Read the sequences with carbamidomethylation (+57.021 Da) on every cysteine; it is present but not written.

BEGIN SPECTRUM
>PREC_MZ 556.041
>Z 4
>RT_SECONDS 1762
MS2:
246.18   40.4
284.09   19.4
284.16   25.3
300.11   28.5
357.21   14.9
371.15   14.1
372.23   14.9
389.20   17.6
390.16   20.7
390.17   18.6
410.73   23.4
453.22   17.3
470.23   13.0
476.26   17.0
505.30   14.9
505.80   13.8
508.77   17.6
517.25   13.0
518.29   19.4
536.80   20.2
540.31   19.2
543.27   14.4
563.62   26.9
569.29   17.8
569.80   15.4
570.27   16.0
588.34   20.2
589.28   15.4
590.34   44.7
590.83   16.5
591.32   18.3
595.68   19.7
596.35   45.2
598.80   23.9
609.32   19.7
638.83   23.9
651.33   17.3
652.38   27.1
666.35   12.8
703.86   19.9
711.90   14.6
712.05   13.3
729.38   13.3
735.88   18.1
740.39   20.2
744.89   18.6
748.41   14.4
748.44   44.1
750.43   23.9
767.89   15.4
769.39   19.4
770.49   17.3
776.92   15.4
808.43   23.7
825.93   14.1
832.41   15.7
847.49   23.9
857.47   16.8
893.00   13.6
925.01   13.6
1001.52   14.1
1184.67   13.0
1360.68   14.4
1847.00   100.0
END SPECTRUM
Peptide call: TASDPVVEKDKGM[+15.9949]VPYEIVK
Estimated confidence: 0.90
Not ruled out: nothing close
Modifications: oxidation on M13
Calculated mass: 2220.1348 Da
Bond coverage: 5 of 19
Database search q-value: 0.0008
From protein: Chaperone protein DnaK (dnaK, P20442)
Protein positions: 76-95
Measured neutral mass: 2220.135 Da
Stretches of unproven order: T1-D4, P5-V6, V7-M13, P15-I18, V19-K20
Peak assignments:
  1847.00 y16
  246.18 y2
  638.83 y11-H2O^2
  847.49 y7
  767.89 y13-NH3^2
  748.41 y6
  825.93 y14^2

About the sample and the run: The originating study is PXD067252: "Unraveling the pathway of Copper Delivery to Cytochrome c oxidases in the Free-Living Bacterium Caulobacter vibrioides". Sample from Caulobacter vibrioides NA1000. Conditions of this sample: strain: NA1000; material: whole cells. For digestion, trypsin was used. Spectra from timsTOF Pro.